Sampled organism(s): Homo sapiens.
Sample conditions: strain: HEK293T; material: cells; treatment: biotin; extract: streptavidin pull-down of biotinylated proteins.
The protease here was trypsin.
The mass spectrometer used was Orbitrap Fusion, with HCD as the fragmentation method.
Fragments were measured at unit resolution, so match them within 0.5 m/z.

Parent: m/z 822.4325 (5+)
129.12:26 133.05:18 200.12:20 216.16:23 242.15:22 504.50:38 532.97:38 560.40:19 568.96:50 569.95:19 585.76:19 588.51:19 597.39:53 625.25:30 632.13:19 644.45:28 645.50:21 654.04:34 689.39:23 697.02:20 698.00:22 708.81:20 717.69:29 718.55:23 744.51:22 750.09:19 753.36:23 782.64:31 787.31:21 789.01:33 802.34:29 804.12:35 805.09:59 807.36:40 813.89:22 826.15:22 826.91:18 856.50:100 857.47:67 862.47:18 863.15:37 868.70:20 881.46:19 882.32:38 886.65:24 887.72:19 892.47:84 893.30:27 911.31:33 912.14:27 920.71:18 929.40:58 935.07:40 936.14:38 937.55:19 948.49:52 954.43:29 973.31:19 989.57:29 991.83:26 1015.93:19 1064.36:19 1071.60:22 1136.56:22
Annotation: y6 at 644.45, y8 +PD at 856.50, y10 +SK at 1071.60, y17^2 at 920.71, y24^3 at 911.31, y26^3 +LQ at 991.83, b2 +KL at 242.15, b8^2 at 504.50, b9 +E at 1136.56, b9^2 at 568.96, b10^2 +L at 625.25, b11^2 +Q at 689.39, b13^2 +AQ at 789.01, b7-NH3 at 862.47, b8-H2O at 989.57, y8+i at 857.47
Matches:
- KLHEEEIQELQAQIQEQH(+57.02)VQIDVDVSKPDLTAALR, 0.15
- KLHEEEIQELQAQIQE(+57.02)QHVQIDVDVSKPDLTAALR, 0.05
- KLH(+57.02)EEEIQELQAQIQEQHVQIDVDVSKPDLTAALR, 0.05
- other, 0.75
These differ only in where the modification sits.
Precursor neutral mass: 4107.126 Da